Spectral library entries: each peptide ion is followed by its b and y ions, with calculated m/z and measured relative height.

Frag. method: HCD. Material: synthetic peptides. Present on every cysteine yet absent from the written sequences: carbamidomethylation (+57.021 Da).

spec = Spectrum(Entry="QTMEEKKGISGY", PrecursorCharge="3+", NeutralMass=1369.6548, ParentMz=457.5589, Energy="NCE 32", peakList=[(182.081, 10000, "y1"), (230.114, 525, "b2"), (239.103, 3625, "y2"), (376.719, 590, "y7^2"), (505.761, 694, "y9^2"), (571.282, 1133, "y10^2"), (621.805, 753, "y11^2"), (624.335, 1072, "y6"), (752.430, 661, "y7"), (881.473, 543, "y8"), (1010.515, 480, "y9")])

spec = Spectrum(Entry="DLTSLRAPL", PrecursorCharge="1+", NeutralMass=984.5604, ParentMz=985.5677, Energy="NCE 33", peakList=[(132.102, 62, "y1"), (229.118, 790, "b2"), (229.155, 1689, "y2"), (300.192, 649, "y3"), (330.166, 742, "b3"), (417.198, 746, "b4"), (456.293, 667, "y4"), (530.282, 480, "b5"), (569.377, 482, "y5"), (656.409, 509, "y6"), (686.383, 5562, "b6"), (757.420, 2666, "b7"), (854.473, 356, "b8"), (870.541, 10000, "y8")])

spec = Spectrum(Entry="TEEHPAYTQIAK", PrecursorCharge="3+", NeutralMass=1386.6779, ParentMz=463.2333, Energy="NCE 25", peakList=[(147.113, 2983, "y1"), (218.150, 1010, "y2"), (231.098, 2502, "b2"), (333.148, 1299, "b6^2"), (446.250, 4385, "y8^2"), (459.293, 763, "y4"), (497.199, 970, "b4"), (514.780, 1111, "y9^2"), (560.340, 1172, "y5"), (579.301, 10000, "y10^2"), (643.822, 7227, "y11^2"), (723.404, 1996, "y6"), (891.493, 4490, "y8")])

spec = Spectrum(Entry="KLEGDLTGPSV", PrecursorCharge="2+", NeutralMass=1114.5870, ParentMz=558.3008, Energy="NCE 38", peakList=[(118.086, 2759, "y1"), (205.118, 3347, "y2"), (242.186, 1184, "b2"), (302.171, 8535, "y3"), (359.193, 2135, "y4"), (371.229, 1477, "b3"), (428.250, 1484, "b4"), (456.245, 471, "b9^2"), (460.240, 674, "y5"), (543.277, 4998, "b5"), (656.361, 2269, "b6"), (757.409, 2534, "b7"), (814.430, 10000, "b8"), (998.515, 1041, "b10")])

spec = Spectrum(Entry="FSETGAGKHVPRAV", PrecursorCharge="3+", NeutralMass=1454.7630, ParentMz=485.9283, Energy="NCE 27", peakList=[(118.086, 21, "y1"), (221.642, 25, "y4^2"), (235.108, 1962, "b2"), (271.176, 40, "y5^2"), (339.706, 600, "y6^2"), (345.224, 40, "y3"), (364.150, 171, "b3"), (403.753, 74, "y7^2"), (432.264, 267, "y8^2"), (442.277, 2352, "y4"), (458.220, 250, "b9^2"), (465.198, 109, "b4"), (467.783, 267, "y9^2"), (496.293, 1915, "y10^2"), (507.754, 346, "b10^2"), (522.219, 32, "b5"), (541.346, 614, "y5"), (546.817, 4138, "y11^2"), (611.339, 7344, "y12^2"), (650.278, 36, "b7"), (654.855, 10000, "y13^2"), (678.405, 942, "y6"), (778.373, 35, "b8"), (806.500, 40, "y7"), (863.521, 118, "y8"), (915.432, 53, "b9"), (991.580, 38, "y10"), (1092.627, 25, "y11")])

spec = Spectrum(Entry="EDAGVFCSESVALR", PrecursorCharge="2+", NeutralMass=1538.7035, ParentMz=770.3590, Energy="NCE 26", peakList=[(175.119, 445, "y1"), (245.077, 552, "b2"), (288.203, 305, "y2"), (316.114, 353, "b3"), (359.240, 1000, "y3"), (373.135, 1305, "b4"), (458.309, 306, "y4"), (461.227, 159, "y8^2"), (472.204, 1693, "b5"), (534.761, 779, "y9^2"), (545.341, 792, "y5"), (584.295, 97, "y10^2"), (612.806, 121, "y11^2"), (619.272, 429, "b6"), (648.324, 559, "y12^2"), (674.383, 561, "y6"), (705.838, 30, "y13^2"), (761.415, 2457, "y7"), (779.303, 183, "b7"), (866.335, 33, "b8"), (921.446, 4573, "y8"), (995.378, 34, "b9"), (1068.514, 10000, "y9"), (1082.410, 25, "b10"), (1167.583, 698, "y10"), (1224.604, 1163, "y11"), (1295.641, 241, "y12")])

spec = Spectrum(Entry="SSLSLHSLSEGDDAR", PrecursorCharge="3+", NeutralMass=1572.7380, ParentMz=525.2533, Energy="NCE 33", peakList=[(175.071, 3176, "b2"), (175.119, 1028, "y1"), (238.609, 54, "y4^2"), (246.156, 10000, "y2"), (267.119, 44, "y5^2"), (288.155, 518, "b3"), (313.169, 56, "b6^2"), (356.685, 126, "b7^2"), (361.183, 2646, "y3"), (375.187, 115, "b4"), (476.210, 835, "y4"), (533.231, 5264, "y5"), (543.744, 4917, "y10^2"), (600.286, 652, "y11^2"), (625.330, 839, "b6"), (643.802, 2517, "y12^2"), (662.274, 2031, "y6"), (700.344, 2512, "y13^2"), (712.362, 500, "b7"), (743.860, 830, "y14^2"), (749.306, 5381, "y7"), (825.446, 210, "b8"), (862.390, 2695, "y8"), (912.479, 147, "b9"), (949.422, 6309, "y9"), (1086.481, 1249, "y10"), (1199.565, 123, "y11"), (1286.597, 42, "y12")])

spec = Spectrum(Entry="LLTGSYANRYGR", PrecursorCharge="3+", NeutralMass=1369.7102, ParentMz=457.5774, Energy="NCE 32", peakList=[(175.119, 487, "y1"), (227.175, 847, "b2"), (232.140, 77, "y2"), (328.223, 58, "b3"), (333.178, 49, "y5^2"), (368.696, 131, "y6^2"), (395.204, 237, "y3"), (450.228, 289, "y7^2"), (493.744, 428, "y8^2"), (522.255, 1765, "y9^2"), (570.296, 38, "b10^2"), (572.778, 10000, "y10^2"), (629.320, 1644, "y11^2"), (665.348, 59, "y5")])

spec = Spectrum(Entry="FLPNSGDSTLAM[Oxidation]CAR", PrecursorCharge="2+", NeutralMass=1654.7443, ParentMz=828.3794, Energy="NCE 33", peakList=[(175.119, 527, "y1"), (246.156, 311, "y2"), (261.160, 662, "b2"), (406.187, 898, "y3"), (549.239, 49, "y10^2"), (553.222, 1113, "y4"), (592.755, 93, "y11^2"), (624.259, 2700, "y5"), (649.777, 254, "y12^2"), (698.303, 10000, "y13^2"), (737.343, 1624, "y6"), (754.845, 373, "y14^2"), (838.391, 1230, "y7"), (925.423, 2355, "y8"), (1040.450, 746, "y9"), (1097.471, 1686, "y10"), (1184.503, 3188, "y11"), (1298.546, 1252, "y12"), (1395.599, 1671, "y13")])

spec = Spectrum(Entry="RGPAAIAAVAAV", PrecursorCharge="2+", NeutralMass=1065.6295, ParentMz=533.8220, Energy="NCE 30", peakList=[(118.086, 889, "y1"), (189.123, 2583, "y2"), (260.160, 567, "y3"), (283.674, 145, "b6^2"), (319.193, 2742, "b7^2"), (354.711, 8784, "b8^2"), (359.229, 123, "y4"), (382.220, 33, "b4"), (404.245, 10000, "b9^2"), (430.266, 23, "y5"), (439.764, 3696, "b10^2"), (453.257, 177, "b5"), (475.283, 162, "b11^2"), (566.341, 525, "b6"), (637.378, 1296, "b7"), (708.415, 6392, "b8"), (807.484, 3203, "b9"), (878.521, 2905, "b10"), (949.558, 811, "b11")])

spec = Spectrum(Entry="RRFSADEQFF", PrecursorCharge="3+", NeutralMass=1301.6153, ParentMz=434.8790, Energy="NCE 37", peakList=[(157.108, 162, "b2^2"), (166.086, 3347, "y1"), (274.159, 159, "b4^2"), (309.677, 252, "b5^2"), (313.155, 299, "y2"), (313.210, 103, "b2"), (367.191, 10000, "b6^2"), (431.712, 3242, "b7^2"), (495.741, 1725, "b8^2"), (618.347, 163, "b5"), (733.374, 490, "b6"), (862.417, 216, "b7"), (990.475, 126, "b8")])

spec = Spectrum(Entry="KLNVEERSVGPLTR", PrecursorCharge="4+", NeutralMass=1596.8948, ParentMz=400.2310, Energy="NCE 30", peakList=[(175.119, 3738, "y1"), (242.186, 574, "b2"), (243.655, 2542, "y4^2"), (272.166, 536, "y5^2"), (276.167, 5356, "y2"), (356.229, 1371, "b3"), (389.251, 5840, "y3"), (455.298, 1245, "b4"), (478.762, 1572, "b8^2"), (486.303, 1586, "y4"), (507.788, 2578, "y9^2"), (528.296, 1238, "b9^2"), (556.807, 10000, "b10^2"), (572.309, 1494, "y10^2"), (605.333, 320, "b11^2")])

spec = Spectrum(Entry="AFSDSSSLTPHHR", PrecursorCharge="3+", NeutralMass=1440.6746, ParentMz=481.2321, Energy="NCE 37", peakList=[(175.119, 2605, "y1"), (219.113, 1469, "b2"), (225.122, 573, "y3^2"), (273.648, 801, "y4^2"), (306.145, 85, "b3"), (312.178, 2037, "y2"), (324.172, 330, "y5^2"), (424.230, 290, "y7^2"), (449.237, 1053, "y3"), (467.746, 232, "y8^2"), (511.262, 432, "y9^2"), (546.290, 10000, "y4"), (568.776, 82, "y10^2"), (612.292, 299, "y11^2"), (647.337, 3892, "y5"), (760.421, 1892, "y6"), (847.453, 2122, "y7"), (934.485, 1293, "y8"), (1021.517, 708, "y9"), (1136.544, 68, "y10")])

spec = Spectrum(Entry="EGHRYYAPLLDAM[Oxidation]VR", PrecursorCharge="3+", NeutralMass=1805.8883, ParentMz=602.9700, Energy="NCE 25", peakList=[(175.119, 226, "y1"), (274.187, 116, "y2"), (304.147, 82, "y5^2"), (324.130, 69, "b3"), (360.689, 905, "y6^2"), (403.683, 1567, "b6^2"), (421.223, 471, "y3"), (439.201, 6470, "b7^2"), (465.758, 10000, "y8^2"), (480.231, 88, "b4"), (487.728, 4448, "b8^2"), (492.260, 2188, "y4"), (501.276, 1000, "y9^2"), (544.270, 6099, "b9^2"), (600.812, 2319, "b10^2"), (607.287, 7515, "y5"), (643.295, 126, "b5"), (658.325, 1113, "b11^2"), (720.371, 7588, "y6"), (742.390, 451, "y12^2"), (767.361, 102, "b13^2"), (806.358, 839, "b6"), (810.919, 124, "y13^2"), (816.896, 101, "b14^2"), (833.455, 2037, "y7"), (877.395, 8682, "b7"), (930.508, 4387, "y8"), (1001.545, 437, "y9"), (1087.532, 1359, "b9")])